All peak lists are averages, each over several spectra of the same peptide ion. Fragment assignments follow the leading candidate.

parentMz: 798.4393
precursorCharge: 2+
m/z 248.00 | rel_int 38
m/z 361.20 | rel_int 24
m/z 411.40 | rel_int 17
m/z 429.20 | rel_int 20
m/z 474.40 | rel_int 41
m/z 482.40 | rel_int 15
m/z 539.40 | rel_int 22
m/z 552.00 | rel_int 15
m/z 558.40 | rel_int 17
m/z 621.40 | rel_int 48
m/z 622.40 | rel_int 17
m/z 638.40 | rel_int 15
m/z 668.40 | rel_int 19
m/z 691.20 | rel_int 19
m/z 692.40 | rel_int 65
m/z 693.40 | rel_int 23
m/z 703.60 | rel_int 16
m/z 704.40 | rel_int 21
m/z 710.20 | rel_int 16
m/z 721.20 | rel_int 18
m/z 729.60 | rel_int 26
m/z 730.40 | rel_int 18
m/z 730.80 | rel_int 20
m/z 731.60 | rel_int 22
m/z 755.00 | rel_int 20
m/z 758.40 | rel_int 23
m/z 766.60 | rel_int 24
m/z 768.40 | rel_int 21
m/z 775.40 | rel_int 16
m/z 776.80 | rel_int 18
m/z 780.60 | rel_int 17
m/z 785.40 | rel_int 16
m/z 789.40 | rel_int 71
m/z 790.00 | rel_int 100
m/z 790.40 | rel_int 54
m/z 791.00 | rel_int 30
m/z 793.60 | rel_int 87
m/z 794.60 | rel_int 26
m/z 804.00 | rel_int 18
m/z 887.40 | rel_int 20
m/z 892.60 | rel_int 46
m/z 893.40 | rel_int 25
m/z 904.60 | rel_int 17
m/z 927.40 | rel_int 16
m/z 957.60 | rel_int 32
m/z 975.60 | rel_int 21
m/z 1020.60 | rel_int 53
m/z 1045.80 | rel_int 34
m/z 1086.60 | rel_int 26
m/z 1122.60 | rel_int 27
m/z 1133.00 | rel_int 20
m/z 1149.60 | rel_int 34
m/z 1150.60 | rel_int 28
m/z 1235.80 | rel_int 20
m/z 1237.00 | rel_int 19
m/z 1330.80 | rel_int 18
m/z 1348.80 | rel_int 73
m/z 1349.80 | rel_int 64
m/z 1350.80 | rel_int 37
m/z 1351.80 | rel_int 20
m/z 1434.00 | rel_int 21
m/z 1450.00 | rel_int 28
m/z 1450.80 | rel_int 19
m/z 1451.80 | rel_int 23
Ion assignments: {"361.20": "y_3", "474.40": "y_4", "621.40": "y_5", "692.40": "y_6", "793.60": "y_7", "892.60": "y_8", "1020.60": "y_9", "1149.60": "y_10", "1349.80": "y_12", "704.40": "b_6", "904.60": "b_8", "975.60": "b_9", "1122.60": "b_10", "1235.80": "b_11", "1348.80": "b_12", "558.40": "b_5-H2O", "785.40": "b_7-H2O", "957.60": "b_9-H2O", "1330.80": "b_12-H2O", "789.40": "p-H2O(2+)", "622.40": "y_5 isotope", "693.40": "y_6 isotope", "794.60": "y_7 isotope", "893.40": "y_8 isotope", "1150.60": "y_10 isotope", "1237.00": "b_11 isotope", "1350.80": "y_12 isotope"}
Sequence: VFSIEQVTAM(ox)LLTK
P(correct): 99%
Modified residues: oxidation on M10; Formula: C72H122N16O22S; Intensity explained: 52%; Cleavages seen: 10 of 13; Order not shown by the fragments: V1-F2, S3-I4, T13-K14

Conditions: Organism: Danio rerio. The spectra were recorded with CID fragmentation. Fragment m/z values are accurate only to about 0.5.